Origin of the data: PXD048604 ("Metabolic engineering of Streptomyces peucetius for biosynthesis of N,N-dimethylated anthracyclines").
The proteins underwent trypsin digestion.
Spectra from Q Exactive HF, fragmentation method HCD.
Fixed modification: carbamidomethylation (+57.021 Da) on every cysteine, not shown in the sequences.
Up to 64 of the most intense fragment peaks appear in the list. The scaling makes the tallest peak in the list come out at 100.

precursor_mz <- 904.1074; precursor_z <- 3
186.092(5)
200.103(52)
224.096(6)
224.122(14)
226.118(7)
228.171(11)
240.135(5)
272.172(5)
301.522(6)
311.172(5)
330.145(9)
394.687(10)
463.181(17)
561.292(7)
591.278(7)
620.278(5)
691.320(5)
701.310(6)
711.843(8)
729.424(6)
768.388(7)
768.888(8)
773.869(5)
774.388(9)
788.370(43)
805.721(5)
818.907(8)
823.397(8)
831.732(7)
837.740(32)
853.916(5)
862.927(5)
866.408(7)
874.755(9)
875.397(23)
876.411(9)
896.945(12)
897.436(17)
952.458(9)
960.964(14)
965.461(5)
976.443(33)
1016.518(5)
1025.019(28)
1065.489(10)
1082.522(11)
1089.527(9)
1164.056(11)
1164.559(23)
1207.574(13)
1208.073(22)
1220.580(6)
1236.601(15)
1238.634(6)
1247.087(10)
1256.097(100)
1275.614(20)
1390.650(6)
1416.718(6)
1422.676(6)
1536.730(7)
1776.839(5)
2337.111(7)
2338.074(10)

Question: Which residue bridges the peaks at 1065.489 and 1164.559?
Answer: The match is valine (V): gap 99.070, residue mass 99.068.

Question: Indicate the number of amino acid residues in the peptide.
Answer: Number of residues: 23.

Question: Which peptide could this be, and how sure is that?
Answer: AQPSYDKQFVRDWLTSPASGWDR (confident)

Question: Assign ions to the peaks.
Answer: 1256.097 y21^2+, 200.103 b2, 788.370 y7, 976.443 y9, 837.740 y21^3+, 1025.019 y17^2+, 875.397 y8, 1164.559 b10, 1208.073 y20^2+ isotope, 1275.614 y11, 463.181 int PSYD, 960.964 y16^2+, 1207.574 y20^2+, 896.945 y15^2+, 1082.522 y18^2+, 1164.056 y19^2+, 1065.489 b9, 394.687 y7^2+, 1247.087 y21-H2O^2+, 952.458 y16-NH3^2+, 1089.527 y10, 823.397 y14^2+, 591.278 int PSYDK, 226.118 int QP, 1390.650 y12, 773.869 y13^2+, 691.320 y6, 620.278 y5, 1016.518 y17-NH3^2+